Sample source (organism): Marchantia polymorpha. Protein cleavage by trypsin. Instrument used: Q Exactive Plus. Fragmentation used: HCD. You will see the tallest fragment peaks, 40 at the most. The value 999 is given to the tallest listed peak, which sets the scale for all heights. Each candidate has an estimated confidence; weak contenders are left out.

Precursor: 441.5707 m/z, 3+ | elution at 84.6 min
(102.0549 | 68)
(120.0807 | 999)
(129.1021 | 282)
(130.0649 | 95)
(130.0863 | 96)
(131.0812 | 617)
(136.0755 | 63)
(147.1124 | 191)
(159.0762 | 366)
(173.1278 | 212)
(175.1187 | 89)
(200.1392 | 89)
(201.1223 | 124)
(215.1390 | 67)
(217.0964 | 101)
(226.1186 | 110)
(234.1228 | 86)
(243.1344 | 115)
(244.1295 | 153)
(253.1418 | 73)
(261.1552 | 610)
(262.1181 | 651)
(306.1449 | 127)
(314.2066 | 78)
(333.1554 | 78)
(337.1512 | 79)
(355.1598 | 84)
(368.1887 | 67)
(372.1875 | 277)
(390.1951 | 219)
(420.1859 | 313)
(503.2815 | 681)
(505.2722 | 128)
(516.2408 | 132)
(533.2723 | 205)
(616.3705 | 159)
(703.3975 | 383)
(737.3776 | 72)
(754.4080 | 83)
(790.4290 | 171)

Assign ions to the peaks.
y1 +K	147.1124
y2 +N	261.1552
y2²⁺	131.0812
y3 +E	390.1951
y4 +L	503.2815
y5 +I	616.3705
y6 +S	703.3975
y7 +S	790.4290
b2 +SA	159.0762
b3 +F	306.1449
b4 +N	420.1859
b5 +I	533.2723
y1-H2O	129.1021
y1-NH3	130.0863
y2-NH3	244.1295
y3-H2O	372.1875
b5-NH3	516.2408
a5	505.2722
int(IS-CO)	173.1278
int(IS)	201.1223
int(LE-CO)	215.1390
int(FN-CO)	234.1228
int(LE)	243.1344
int(FN)	262.1181
int(SIL)	314.2066
int(AFN)	333.1554
imm(E)	102.0549
imm(F)	120.0807

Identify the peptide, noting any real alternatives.
SAFNISSILENK
Estimated confidence: 99%
Not ruled out: none